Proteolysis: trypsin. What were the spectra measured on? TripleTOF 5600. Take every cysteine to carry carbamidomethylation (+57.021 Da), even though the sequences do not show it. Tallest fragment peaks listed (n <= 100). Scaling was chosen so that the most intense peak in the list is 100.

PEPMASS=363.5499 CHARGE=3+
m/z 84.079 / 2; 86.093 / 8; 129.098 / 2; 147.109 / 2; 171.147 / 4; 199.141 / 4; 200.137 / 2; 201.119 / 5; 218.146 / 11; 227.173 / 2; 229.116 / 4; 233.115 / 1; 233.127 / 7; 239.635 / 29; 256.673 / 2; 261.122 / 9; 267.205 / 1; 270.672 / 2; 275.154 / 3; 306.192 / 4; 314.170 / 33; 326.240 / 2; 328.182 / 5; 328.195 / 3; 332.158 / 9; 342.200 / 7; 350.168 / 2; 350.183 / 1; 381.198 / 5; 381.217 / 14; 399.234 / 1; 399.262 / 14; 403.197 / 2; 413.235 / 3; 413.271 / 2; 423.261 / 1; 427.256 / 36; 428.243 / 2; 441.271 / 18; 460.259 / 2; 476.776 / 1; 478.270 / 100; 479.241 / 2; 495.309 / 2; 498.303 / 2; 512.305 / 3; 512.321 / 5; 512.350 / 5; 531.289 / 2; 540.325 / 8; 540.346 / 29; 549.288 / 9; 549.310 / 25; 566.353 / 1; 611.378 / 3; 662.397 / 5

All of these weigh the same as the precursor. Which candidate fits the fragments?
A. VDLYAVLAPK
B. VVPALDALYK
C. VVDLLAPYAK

C fits best. b and y ions matched in the spectrum: 1 for A, 2 for B and 12 for C.

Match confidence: confident
Explained peaks:
m/z 171.147: a2
m/z 199.141: b2
m/z 201.119: y2-NH3
m/z 218.146: y2
m/z 233.127: int. PY-CO
m/z 239.635: y4++
m/z 261.122: int. PY
m/z 275.154: y5++
m/z 314.170: b3
m/z 332.158: int. APY
m/z 381.217: y3
m/z 399.262: a4
m/z 403.197: int. APYA
m/z 427.256: b4
m/z 441.271: int. VDLL
m/z 460.259: y4-H2O
m/z 478.270: y4
m/z 540.346: b5
m/z 549.310: y5
m/z 611.378: b6
m/z 662.397: y6